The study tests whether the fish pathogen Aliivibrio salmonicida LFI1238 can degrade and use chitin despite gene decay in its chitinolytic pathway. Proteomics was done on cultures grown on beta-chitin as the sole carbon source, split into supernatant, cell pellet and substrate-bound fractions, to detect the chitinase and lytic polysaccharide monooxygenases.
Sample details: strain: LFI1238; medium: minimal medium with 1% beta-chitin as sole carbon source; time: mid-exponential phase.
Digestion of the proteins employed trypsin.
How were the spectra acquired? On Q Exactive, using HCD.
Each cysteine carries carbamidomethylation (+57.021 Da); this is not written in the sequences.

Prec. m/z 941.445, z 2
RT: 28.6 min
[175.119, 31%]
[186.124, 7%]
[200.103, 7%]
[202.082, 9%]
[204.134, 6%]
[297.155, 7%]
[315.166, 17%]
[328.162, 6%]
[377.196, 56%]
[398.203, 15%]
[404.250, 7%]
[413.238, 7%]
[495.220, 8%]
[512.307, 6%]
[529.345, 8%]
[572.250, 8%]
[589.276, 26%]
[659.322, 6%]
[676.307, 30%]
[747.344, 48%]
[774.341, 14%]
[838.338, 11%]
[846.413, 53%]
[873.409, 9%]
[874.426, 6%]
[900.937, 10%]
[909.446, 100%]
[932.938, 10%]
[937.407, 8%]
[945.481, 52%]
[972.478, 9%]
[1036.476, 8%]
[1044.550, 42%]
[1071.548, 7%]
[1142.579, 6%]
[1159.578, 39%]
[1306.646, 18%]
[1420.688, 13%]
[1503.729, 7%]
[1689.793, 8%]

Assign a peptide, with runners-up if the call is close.
* KGEM[Oxidation]NFDVVVASPDAMR | 0.99

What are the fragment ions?
y1	175.119
b2	186.124
b3-18	297.155
b3	315.166
y3	377.196
b4-64	398.203
int DVVV	413.238
y5-17	572.250
y5	589.276
y6	676.307
y7	747.344
b7-64	774.341
b7	838.338
y8	846.413
b8-64	873.409
prec-64^2	909.446
prec-17^2	932.938
b8	937.407
y9	945.481
b9-64	972.478
b9	1036.476
y10	1044.550
b10-64	1071.548
b11-64	1142.579
y11	1159.578
y12	1306.646
y13	1420.688
y14-64	1503.729
y16-64	1689.793

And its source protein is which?
Large ribosomal subunit protein uL1 (rplA, B6ENR6), residues 106 to 122.

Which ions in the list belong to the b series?
b2, b3, b7, b8 and b9.

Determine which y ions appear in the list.
y1, y3, y5, y6, y7, y8, y9, y10, y11, y12 and y13.

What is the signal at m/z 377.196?
The identity of the m/z 377.196 peak is y3: the last 3 residues (AMR), charge 1+.